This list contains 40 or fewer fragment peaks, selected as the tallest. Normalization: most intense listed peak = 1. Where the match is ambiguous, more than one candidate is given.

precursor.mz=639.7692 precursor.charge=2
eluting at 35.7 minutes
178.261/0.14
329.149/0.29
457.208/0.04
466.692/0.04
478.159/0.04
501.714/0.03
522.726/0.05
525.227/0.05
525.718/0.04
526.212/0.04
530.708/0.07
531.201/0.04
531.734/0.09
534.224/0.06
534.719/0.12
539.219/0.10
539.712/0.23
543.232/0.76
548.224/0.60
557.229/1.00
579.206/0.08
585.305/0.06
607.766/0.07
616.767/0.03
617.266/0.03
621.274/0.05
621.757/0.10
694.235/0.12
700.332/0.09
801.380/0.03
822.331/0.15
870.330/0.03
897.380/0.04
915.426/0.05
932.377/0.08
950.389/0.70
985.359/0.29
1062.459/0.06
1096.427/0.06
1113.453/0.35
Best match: SEM[Oxidation]NTDKQYF (99%)
PTMs: oxidation on M3 | Formula: C54H79N13O21S | Monoisotopic mass: 1277.5234 Da | Bond coverage: 8 of 9 | Source protein: 60S ribosomal export protein NMD3 (NMD3, Q96D46) | Observed mass: 1277.524 Da
Peak assignments:
178.261/0.14 "unassigned"
329.149/0.29 "y2"
457.208/0.04 "y3"
466.692/0.04 "b8-H2O++"
478.159/0.04 "b4"
501.714/0.03 "unassigned"
522.726/0.05 "y8-H2O++"
525.227/0.05 "unassigned"
525.718/0.04 "unassigned"
526.212/0.04 "unassigned"
530.708/0.07 "unassigned"
531.201/0.04 "unassigned"
531.734/0.09 "y8++"
534.224/0.06 "unassigned"
534.719/0.12 "unassigned"
539.219/0.10 "unassigned"
539.712/0.23 "unassigned"
543.232/0.76 "unassigned"
548.224/0.60 "b9-H2O++"
557.229/1.00 "b9++"
579.206/0.08 "b5"
585.305/0.06 "y4"
607.766/0.07 "unassigned"
616.767/0.03 "unassigned"
617.266/0.03 "unassigned"
621.274/0.05 "unassigned"
621.757/0.10 "unassigned"
694.235/0.12 "b6"
700.332/0.09 "y5"
801.380/0.03 "y6"
822.331/0.15 "b7"
870.330/0.03 "unassigned"
897.380/0.04 "unassigned"
915.426/0.05 "y7"
932.377/0.08 "b8-H2O"
950.389/0.70 "b8"
985.359/0.29 "unassigned"
1062.459/0.06 "y8"
1096.427/0.06 "b9-NH3"
1113.453/0.35 "b9"

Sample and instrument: The sample analysed here came from Homo sapiens. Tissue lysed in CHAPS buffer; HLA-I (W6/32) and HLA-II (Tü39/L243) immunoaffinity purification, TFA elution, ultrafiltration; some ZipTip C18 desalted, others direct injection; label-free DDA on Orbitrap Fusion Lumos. Sample details: material: brain tumor tissue; clinical group: medulloblastoma; extract: HLA class I immunoprecipitation (W6/32). The experiment did not involve protease digestion of the sample. The measurements used Orbitrap Fusion Lumos as the mass spectrometer and CID for fragmentation.